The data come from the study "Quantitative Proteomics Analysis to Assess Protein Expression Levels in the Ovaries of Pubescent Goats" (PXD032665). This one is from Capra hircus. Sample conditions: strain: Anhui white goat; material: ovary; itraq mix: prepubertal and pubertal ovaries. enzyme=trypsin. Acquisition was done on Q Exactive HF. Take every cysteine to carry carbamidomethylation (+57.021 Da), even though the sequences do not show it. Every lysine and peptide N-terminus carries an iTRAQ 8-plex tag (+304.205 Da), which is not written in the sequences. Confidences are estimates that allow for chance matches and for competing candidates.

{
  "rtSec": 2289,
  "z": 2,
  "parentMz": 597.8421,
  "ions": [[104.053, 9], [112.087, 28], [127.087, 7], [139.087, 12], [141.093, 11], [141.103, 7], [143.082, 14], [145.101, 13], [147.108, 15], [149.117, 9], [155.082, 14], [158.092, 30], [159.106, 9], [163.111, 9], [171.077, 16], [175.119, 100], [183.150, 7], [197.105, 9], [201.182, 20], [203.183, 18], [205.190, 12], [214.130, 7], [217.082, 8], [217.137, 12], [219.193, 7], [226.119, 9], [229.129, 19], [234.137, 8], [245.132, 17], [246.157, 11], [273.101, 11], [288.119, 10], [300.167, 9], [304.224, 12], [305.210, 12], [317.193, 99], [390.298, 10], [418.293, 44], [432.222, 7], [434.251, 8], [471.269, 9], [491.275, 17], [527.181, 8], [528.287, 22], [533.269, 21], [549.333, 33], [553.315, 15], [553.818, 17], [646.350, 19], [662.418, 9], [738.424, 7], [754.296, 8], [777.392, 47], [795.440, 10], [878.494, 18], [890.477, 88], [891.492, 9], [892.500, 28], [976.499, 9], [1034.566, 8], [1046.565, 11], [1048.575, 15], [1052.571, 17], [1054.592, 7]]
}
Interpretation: LMITDAAR
ID confidence: 99%
Chemical formula: C44[13C]7H91N14[15N]O15S | Calculated mass: 1193.6745 Da | Matched intensity: 51% | Cleavages seen: 7 of 7 | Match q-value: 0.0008 | Protein match: Microtubule associated protein 1B (MAP1B, A0A452EI94) | Location: 126-133 | Taxon: Capra hircus | Neutral mass: 1193.670 Da | Residues the ladder does not order: none
Peaks accounted for: 175.119 = y1 | 246.157 = y2 | 317.193 = y3 | 432.222 = y4 | 533.269 = y5 | 646.350 = y6 | 777.392 = y7 | 418.293 = b1 | 549.333 = b2 | 662.418 = b3 | 878.494 = b5 | 158.092 = y1-NH3 | 229.129 = y2-NH3 | 300.167 = y3-NH3 | 390.298 = a1 | 143.082 = AA internal | 217.082 = TD internal | 217.137 = MI-CO internal | 245.132 = MI internal | 288.119 = TDA internal | 104.053 = M immonium | 112.087 = R-NH3 immonium | 305.210 = tag ion